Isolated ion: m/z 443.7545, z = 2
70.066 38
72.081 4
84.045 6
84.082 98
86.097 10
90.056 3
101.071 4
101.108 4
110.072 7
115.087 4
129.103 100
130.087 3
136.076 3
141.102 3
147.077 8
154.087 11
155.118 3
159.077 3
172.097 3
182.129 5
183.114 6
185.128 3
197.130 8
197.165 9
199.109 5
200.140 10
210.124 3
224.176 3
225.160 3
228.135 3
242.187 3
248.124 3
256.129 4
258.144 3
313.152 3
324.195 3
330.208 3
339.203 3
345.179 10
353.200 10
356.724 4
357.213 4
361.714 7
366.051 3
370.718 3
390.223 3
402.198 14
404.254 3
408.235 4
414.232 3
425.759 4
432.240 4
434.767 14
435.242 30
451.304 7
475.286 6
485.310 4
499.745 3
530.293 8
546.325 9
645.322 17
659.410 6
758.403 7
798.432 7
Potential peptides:
- KLDKGPTGA, probability 0.99
Calculated monoisotopic mass: 885.4920 Da
Error: +2.8 ppm
Intensity explained: 49%
Backbone bonds with an ion: 8 of 8
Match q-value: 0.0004
Species: Homo sapiens
Assigned peaks: 90.056 -> y1, 147.077 -> y2, 248.124 -> y3, 345.179 -> y4, 402.198 -> y5, 530.293 -> y6, 645.322 -> y7, 758.403 -> y8, 242.187 -> b2, 357.213 -> b3, 485.310 -> b4, 370.718 -> b7^2, 224.176 -> b2-H2O, 225.160 -> b2-NH3, 339.203 -> b3-H2O, 361.714 -> b7-H2O^2, 390.223 -> b8-H2O^2, 101.108 -> a1, 435.242 -> p-NH3^2, 256.129 -> int GPT, 313.152 -> int GPTG, 414.232 -> int LDKG, 70.066 -> imm(P), 84.082 -> imm(K-NH3), 86.097 -> imm(L/I)

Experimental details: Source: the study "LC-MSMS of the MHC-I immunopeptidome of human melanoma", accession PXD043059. The biological material was derived from Homo sapiens. Enzyme: none (no digestion step). Instrument | orbitrap.